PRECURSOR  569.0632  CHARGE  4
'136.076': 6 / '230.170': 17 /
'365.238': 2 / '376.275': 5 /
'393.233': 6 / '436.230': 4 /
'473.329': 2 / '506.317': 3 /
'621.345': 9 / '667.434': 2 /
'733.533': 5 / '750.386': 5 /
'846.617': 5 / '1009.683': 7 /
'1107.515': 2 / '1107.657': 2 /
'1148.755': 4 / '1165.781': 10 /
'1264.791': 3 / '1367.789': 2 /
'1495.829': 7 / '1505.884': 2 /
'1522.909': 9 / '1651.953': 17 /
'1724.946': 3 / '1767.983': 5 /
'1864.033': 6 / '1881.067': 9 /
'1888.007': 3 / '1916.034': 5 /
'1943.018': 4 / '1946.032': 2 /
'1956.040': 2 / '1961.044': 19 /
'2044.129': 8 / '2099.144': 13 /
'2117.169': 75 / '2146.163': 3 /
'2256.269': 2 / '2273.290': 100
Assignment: NK[TMT6plex]DK[TMT6plex]YVGVSSDSVGGFR
Reliability: low, 60%
Alternative assignments: [TMT6plex]-QNRPFYRNQQVQRGPR - very low, 10%
Measured neutral mass: 2272.224 Da
Annotation, taking the likeliest candidate:
136.076,immonium Y
230.170,tag ion
436.230,y4
1107.657,b5
2099.144,b16

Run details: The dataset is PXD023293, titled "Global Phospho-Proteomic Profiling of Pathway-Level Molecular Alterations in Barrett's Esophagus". Organism of origin: Homo sapiens. Digested with trypsin. MS instrument: Q Exactive HF-X. The peak lists were processed by MaxQuant, which moves fragments of known charge to their 1+ m/z.